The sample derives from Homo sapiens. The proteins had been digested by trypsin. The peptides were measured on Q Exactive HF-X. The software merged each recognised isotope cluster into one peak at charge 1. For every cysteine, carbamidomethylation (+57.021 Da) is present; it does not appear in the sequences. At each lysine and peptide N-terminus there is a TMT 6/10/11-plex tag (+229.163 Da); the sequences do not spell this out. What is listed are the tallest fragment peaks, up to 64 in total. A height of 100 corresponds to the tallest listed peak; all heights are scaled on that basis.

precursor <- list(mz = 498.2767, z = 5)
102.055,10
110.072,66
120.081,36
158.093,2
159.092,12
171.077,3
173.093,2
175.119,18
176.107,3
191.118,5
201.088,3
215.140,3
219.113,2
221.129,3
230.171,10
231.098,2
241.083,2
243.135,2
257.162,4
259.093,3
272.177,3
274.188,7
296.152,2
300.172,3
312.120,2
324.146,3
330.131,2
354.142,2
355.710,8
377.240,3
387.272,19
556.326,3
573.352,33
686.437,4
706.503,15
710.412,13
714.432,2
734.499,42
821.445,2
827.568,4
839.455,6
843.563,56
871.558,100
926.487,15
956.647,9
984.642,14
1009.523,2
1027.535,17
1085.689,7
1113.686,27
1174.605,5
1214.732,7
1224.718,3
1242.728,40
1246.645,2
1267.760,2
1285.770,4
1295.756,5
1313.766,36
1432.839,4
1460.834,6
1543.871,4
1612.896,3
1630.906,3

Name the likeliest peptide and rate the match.
FKHLEEAFTSEHWLVR
Estimated probability: 0.99

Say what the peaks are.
[(175.119, "y1"), (274.188, "y2"), (387.272, "y3"), (573.352, "y4"), (710.412, "y5"), (355.710, "y5++"), (839.455, "y6"), (926.487, "y7"), (1027.535, "y8"), (1174.605, "y9"), (377.240, "b1"), (734.499, "b2"), (871.558, "b3"), (984.642, "b4"), (1113.686, "b5"), (1242.728, "b6"), (1313.766, "b7"), (1460.834, "b8"), (158.093, "y1-NH3"), (257.162, "y2-NH3"), (556.326, "y4-NH3"), (821.445, "y6-H2O"), (1009.523, "y8-H2O"), (1224.718, "b6-H2O"), (1295.756, "b7-H2O"), (1543.871, "b9-H2O"), (1630.906, "b10-H2O"), (706.503, "a2"), (843.563, "a3"), (956.647, "a4"), (1085.689, "a5"), (1214.732, "a6"), (1285.770, "a7"), (1432.839, "a8"), (173.093, "internal-EA-CO"), (191.118, "internal-AF-CO"), (201.088, "internal-EA"), (215.140, "internal-LE-CO"), (219.113, "internal-AF"), (231.098, "internal-EE-CO"), (241.083, "internal-EE-H2O"), (243.135, "internal-LE"), (259.093, "internal-EE"), (272.177, "internal-WL-CO"), (296.152, "internal-HW-CO"), (300.172, "internal-WL"), (312.120, "internal-EEA-H2O"), (324.146, "internal-HW"), (330.131, "internal-EEA"), (354.142, "internal-SEH"), (102.055, "Imm-E"), (110.072, "Imm-H"), (120.081, "Imm-F"), (159.092, "Imm-W"), (230.171, "cleaved tag")]